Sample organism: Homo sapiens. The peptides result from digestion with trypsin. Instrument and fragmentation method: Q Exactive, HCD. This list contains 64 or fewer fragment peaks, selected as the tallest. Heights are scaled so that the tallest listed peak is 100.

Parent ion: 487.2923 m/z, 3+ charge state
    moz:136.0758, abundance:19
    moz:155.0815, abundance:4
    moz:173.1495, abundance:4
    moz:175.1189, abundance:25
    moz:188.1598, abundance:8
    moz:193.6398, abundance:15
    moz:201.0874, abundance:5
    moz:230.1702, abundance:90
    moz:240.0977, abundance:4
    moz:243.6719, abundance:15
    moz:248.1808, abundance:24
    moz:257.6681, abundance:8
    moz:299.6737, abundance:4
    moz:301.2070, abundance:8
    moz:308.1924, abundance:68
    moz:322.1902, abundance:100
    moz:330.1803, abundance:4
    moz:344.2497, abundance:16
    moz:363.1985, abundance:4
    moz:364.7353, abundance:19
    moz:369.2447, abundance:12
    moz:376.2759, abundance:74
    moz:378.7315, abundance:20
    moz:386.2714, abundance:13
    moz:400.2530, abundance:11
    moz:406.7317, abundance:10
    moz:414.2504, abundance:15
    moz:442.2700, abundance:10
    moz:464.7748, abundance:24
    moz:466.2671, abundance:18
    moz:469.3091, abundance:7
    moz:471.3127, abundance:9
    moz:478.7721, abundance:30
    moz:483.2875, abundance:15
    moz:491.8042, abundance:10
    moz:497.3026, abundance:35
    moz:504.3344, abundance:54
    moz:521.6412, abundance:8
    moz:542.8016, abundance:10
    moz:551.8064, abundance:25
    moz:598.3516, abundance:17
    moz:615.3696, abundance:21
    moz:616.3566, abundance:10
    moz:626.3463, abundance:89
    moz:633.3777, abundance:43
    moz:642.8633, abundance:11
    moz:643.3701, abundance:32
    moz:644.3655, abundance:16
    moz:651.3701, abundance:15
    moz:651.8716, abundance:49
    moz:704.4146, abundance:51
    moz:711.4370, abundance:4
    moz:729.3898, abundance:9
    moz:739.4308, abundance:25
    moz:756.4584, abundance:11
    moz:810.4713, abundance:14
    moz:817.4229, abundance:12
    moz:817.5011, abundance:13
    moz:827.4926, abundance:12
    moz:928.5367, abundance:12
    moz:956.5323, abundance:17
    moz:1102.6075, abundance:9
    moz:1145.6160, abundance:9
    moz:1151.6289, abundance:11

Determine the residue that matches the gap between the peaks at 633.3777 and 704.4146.
Gap 71.0369: alanine (A), residue mass 71.0371.

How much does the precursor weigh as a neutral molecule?
1458.855 Da, which is the difference m/z − 1.00728 multiplied by 3.

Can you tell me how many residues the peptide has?
The peptide has 8 residues.

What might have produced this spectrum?
(tmt)-RQEIAEQK(tmt) (confidence 99%)

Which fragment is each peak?
b1++ at 193.6398; internal-AE at 201.0874; tag ion at 230.1702; b2++ at 257.6681; b3++ at 322.1902; y1+ at 376.2759; b4++ at 378.7315; b1+ at 386.2714; b5++ at 414.2504; b6++ at 478.7721; b2-NH3+ at 497.3026; y2+ at 504.3344; b7++ at 542.8016; y3-H2O+ at 615.3696; y3-NH3+ at 616.3566; b3-NH3+ at 626.3463; y3+ at 633.3777; b3+ at 643.3701; y4+ at 704.4146; b4-NH3+ at 739.4308; b4+ at 756.4584; b5-NH3+ at 810.4713; y5+ at 817.5011; b5+ at 827.4926; y6-H2O+ at 928.5367; b6+ at 956.5323

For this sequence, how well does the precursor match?
Calculated m/z: 487.2926; error: -0.7 ppm.